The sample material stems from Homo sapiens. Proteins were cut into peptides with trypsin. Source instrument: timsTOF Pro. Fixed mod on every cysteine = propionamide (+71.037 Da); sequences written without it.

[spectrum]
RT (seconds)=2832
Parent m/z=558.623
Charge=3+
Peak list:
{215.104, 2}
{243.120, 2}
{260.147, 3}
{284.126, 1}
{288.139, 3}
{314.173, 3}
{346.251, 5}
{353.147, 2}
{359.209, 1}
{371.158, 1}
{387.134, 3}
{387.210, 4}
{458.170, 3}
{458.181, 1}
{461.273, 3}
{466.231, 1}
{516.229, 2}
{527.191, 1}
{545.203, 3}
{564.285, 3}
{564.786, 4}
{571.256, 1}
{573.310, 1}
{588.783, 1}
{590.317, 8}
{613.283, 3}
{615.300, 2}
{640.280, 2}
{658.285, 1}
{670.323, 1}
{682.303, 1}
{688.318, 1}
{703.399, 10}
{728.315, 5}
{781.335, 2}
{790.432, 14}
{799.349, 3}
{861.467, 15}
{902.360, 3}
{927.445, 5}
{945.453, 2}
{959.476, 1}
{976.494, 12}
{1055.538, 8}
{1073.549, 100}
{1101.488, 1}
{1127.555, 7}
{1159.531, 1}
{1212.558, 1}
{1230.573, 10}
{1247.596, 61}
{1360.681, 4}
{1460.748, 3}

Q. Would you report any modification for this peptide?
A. No reportable modification.

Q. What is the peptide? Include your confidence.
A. DVVICPDASLEDAKK (0.99)

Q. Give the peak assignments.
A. [(461.27, "y4"), (590.32, "y5"), (703.40, "y6"), (790.43, "y7"), (861.47, "y8"), (976.49, "y9"), (1073.55, "y10"), (1247.60, "y11"), (1360.68, "y12"), (215.10, "b2"), (314.17, "b3"), (387.21, "y7-NH3++"), (959.48, "y9-NH3"), (1055.54, "y10-H2O"), (1230.57, "y11-NH3"), (615.30, "y11-H2O++"), (284.13, "int PDA"), (288.14, "int IC"), (371.16, "int PDAS"), (387.13, "int CPD"), (458.17, "int CPDA"), (613.28, "int PDASLE")]

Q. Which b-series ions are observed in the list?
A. b2 and b3.

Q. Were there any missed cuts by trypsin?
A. Count: 1. Location: after K14.

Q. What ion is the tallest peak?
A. At m/z 1073.549 the ion is y10, which denotes the last 10 residues (PDASLEDAKK), charge 1+.

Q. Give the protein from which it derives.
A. Parkinson disease protein 7 (PARK7, Q99497), residues 49 to 63.